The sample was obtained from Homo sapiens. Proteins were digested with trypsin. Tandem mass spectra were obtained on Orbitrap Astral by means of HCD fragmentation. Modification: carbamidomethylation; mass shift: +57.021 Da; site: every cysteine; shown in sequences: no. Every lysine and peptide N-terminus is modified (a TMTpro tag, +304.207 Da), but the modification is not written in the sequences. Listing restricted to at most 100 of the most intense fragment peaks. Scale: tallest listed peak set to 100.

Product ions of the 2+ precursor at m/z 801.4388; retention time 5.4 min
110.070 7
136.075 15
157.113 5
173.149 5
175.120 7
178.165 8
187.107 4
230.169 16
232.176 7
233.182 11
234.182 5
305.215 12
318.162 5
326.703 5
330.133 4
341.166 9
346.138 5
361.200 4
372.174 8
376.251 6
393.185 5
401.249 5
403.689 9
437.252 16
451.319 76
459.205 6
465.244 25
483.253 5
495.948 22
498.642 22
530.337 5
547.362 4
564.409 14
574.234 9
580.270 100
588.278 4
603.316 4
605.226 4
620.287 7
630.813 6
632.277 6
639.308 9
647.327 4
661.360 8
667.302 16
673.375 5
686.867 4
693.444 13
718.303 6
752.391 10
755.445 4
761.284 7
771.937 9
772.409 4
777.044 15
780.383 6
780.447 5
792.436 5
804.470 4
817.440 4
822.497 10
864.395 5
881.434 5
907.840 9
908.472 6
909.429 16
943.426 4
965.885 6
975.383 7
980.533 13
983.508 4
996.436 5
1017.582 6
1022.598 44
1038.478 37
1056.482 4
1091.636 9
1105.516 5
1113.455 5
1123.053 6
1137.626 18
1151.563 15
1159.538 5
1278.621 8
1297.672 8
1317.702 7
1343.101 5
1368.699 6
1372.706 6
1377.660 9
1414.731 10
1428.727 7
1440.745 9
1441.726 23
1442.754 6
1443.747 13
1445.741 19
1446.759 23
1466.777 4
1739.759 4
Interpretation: CN(deam)SLEEIK
Posterior probability: 99%
Close rivals: none
Mods: deamidation on N2; Source protein: Spectrin alpha chain, non-erythrocytic 1 (SPTAN1, Q13813); Location: 2120-2127; Species: Homo sapiens; Observed mass: 1600.863 Da; Residues the ladder does not order: none
Ion assignments:
451.319 y1
564.409 y2
693.444 y3
822.497 y4
1022.598 y6
1137.626 y7
465.244 b1
580.270 b2
667.302 b3
780.383 b4
909.429 b5
1038.478 b6
1151.563 b7
804.470 y4-H2O
437.252 a1
639.308 a3
752.391 a4
881.434 a5
792.436 p-H2O 2+
372.174 LEE internal
459.205 SLEE internal
305.215 whole tag